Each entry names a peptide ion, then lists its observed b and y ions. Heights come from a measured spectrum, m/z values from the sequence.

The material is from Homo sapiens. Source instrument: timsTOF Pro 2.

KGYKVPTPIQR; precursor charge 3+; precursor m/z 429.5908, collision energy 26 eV
257.161 45 y4^2
303.178 12 y2
349.187 12 b3
416.262 5 y3
477.282 20 b4
513.314 100 y4
614.362 11 y5
673.403 22 b6
711.415 5 y6

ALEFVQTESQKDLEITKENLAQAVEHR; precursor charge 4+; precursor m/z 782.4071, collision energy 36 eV
405.714 56 y7^2
441.220 76 y3
461.239 56 b4
462.257 36 y8^2
540.289 53 y4
560.308 75 b5
611.326 51 y5
698.371 51 y12^2
739.385 14 y6
810.422 100 y7
933.489 96 y16^2
1261.642 47 b11

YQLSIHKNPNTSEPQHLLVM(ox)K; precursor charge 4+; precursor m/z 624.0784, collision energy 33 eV
292.129 100 b2
294.148 22 y2
378.725 40 y6^2
393.217 29 y3
405.213 10 b3
491.281 56 y8^2
506.301 39 y4
541.293 9 b9^2
619.385 10 y5
706.864 64 y12^2
756.444 31 y6
876.459 19 y15^2
981.555 22 y8
1110.598 24 y9
1512.744 41 b13

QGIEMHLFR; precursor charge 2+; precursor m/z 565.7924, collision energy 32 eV
299.171 19 b3
322.187 35 y2
428.214 28 b4
435.271 42 y3
572.330 100 y4
703.371 20 y5
809.397 15 b7
832.413 44 y6
945.497 14 y7
956.466 13 b8
1002.519 11 y8

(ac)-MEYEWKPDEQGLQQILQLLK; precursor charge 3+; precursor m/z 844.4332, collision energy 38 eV
303.101 57 b2
373.281 46 y3
466.164 100 b3
501.340 14 y4
503.721 7 b7^2
548.858 21 y9^2
595.207 40 b4
614.424 50 y5
641.398 13 y11^2
718.295 17 b11^2
727.508 20 y6
781.286 29 b5
811.959 25 y14^2
855.566 60 y7
876.007 26 y15^2
902.896 15 b14^2
959.438 19 b15^2
969.046 39 y16^2
983.625 14 y8
1033.568 40 y17^2
1115.099 32 y18^2
1136.551 25 b18^2
1153.730 27 y10
1179.621 13 y19^2
1250.503 19 b9
1378.562 5 b10
1435.583 13 b11
1525.858 5 y13
1548.667 22 b12
1622.911 5 y14

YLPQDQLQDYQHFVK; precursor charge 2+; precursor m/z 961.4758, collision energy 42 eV
277.155 74 b2
393.250 34 y3
530.309 16 y4
617.293 100 b5
658.367 26 y5
821.430 13 y6
858.436 48 b7
936.457 29 y7
986.494 81 b8
1064.516 13 y8
1420.686 47 y11

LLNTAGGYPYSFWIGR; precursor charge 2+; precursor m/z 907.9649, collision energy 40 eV
227.175 49 b2
232.140 93 y2
341.218 31 b3
345.224 32 y3
442.266 51 b4
513.303 73 b5
531.304 60 y4
570.325 47 b6
627.346 65 b7
678.372 79 y5
765.404 24 y6
790.409 58 b8
887.462 21 b9
928.468 48 y7
1025.520 100 y8
1050.526 26 b10
1188.584 10 y9
1245.605 21 y10
1284.626 43 b12
1302.627 74 y11
1373.664 11 y12
1470.705 47 b13
1474.711 43 y13
1588.754 45 y14

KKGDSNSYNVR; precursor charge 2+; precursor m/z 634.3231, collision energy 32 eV
429.246 70 b4
551.294 33 y4
638.326 33 y5
839.401 16 y7
994.459 15 b9
1011.449 34 y9
1139.544 100 y10

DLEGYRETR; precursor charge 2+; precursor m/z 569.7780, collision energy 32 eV
276.167 87 y2
405.209 100 y3
415.182 92 b4
561.310 83 y4
734.347 45 b6
863.389 62 b7
910.438 23 y7
964.437 21 b8

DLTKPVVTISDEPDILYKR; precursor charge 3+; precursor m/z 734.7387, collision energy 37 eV
330.166 43 b3
346.726 82 y5^2
427.753 40 b8^2
452.766 76 y7^2
466.277 25 y3
527.811 37 b10^2
555.314 24 b5
574.801 18 y9^2
579.361 40 y4
585.324 84 b11^2
618.317 21 y10^2
654.382 9 b6
692.445 21 y5
753.451 73 b7
774.917 19 y13^2
807.472 34 y6
824.451 32 y14^2
854.498 66 b8
872.978 37 y15^2
904.525 100 y7
967.582 45 b9
1033.568 21 y8
1054.614 9 b10
1148.595 40 y9
1169.641 38 b11
1235.627 8 y10
1298.684 25 b12
1348.711 37 y11
1449.758 43 y12
1548.827 30 y13

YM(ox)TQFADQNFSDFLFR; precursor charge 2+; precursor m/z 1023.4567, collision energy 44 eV
311.106 54 b2
322.187 43 y2
412.154 67 b3
540.212 12 b4
582.340 24 y4
687.281 12 b5
758.318 13 b6
784.399 46 y6
873.345 13 b7
1045.510 100 y8
1173.569 43 y9
1288.596 24 y10
1359.633 12 y11
1464.574 13 b12
1506.701 14 y12